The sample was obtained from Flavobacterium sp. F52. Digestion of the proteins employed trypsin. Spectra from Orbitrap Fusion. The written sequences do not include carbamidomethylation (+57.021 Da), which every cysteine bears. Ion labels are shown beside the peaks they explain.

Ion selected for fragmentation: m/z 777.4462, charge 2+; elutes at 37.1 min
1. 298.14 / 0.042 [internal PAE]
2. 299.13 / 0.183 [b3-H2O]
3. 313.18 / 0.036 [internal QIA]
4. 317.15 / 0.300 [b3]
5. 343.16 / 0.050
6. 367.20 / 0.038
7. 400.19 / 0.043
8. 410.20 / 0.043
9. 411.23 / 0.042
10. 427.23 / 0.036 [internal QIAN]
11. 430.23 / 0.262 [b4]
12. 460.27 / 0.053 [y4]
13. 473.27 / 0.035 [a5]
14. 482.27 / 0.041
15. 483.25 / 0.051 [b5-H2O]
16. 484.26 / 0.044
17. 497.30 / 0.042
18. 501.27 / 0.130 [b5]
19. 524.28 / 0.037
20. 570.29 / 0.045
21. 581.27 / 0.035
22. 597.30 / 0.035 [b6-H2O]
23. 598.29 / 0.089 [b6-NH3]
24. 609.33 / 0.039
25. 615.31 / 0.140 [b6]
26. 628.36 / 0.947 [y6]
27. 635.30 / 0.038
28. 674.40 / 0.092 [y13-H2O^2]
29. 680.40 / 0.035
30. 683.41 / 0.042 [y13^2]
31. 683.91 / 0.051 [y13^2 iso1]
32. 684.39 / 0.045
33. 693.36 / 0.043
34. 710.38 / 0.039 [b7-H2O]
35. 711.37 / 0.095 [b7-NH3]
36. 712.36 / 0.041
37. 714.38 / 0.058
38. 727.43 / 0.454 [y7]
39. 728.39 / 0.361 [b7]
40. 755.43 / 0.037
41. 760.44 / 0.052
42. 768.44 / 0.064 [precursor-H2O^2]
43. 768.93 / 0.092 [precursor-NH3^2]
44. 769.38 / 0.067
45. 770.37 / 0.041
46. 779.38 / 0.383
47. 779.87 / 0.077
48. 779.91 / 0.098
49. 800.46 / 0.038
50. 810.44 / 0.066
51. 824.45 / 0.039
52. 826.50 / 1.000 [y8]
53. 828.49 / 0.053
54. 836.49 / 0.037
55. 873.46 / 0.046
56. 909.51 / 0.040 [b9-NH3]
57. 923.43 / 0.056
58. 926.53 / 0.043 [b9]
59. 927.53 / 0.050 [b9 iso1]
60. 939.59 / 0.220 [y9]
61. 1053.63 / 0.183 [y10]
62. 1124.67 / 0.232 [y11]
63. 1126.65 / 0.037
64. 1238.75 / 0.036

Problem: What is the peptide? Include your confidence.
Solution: STQIANIVVPAEIAK
Confidence: 0.99
Runners-up: none